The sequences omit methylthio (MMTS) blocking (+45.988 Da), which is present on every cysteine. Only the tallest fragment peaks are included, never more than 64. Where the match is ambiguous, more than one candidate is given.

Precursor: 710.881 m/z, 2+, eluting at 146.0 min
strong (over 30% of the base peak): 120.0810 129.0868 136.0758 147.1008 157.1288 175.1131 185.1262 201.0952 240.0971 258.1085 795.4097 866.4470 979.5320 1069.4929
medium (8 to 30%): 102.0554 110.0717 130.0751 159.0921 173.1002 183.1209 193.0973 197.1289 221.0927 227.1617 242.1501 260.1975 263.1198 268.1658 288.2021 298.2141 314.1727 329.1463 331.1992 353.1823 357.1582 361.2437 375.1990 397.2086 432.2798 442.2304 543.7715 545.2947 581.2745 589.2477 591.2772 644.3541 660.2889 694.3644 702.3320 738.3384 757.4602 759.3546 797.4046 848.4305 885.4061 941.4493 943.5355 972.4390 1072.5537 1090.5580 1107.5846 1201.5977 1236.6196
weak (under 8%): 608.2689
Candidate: LAEQIATLCATLK
Confidence: 99%
Calculated mass: 1419.7466 Da
Matched intensity: 38%
Cleavages seen: 10 of 12
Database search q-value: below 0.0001
Organism: Gallus gallus
Residues the ladder does not order: L1-A2, L12-K13
Peak identities:
102.0554,imm(E)
185.1262,b2
260.1975,y2
314.1727,b3
329.1463,int. AEQ
361.2437,y3
432.2798,y4
442.2304,b4
545.2947,y10-18^2
581.2745,y5
694.3644,y6
795.4097,y7
848.4305,y8-18
866.4470,y8
972.4390,b9-17
979.5320,y9
1090.5580,y10-17
1107.5846,y10
1236.6196,y11
Likely also present: KPVADCVISVPSFFTDAER, 3+, precursor 709.68. Ions: y3 375.1990, y5 591.2772, y6 738.3384, b7 759.3546, y7 885.4061, y9 1069.4929

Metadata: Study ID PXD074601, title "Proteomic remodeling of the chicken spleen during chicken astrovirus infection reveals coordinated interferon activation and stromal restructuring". The material is from Gallus gallus. The sample: strain: specific-pathogen-free White Leghorn; material: spleen; time: 4 days post-infection. Digest: trypsin. The experiment used Q Exactive as its mass spectrometer.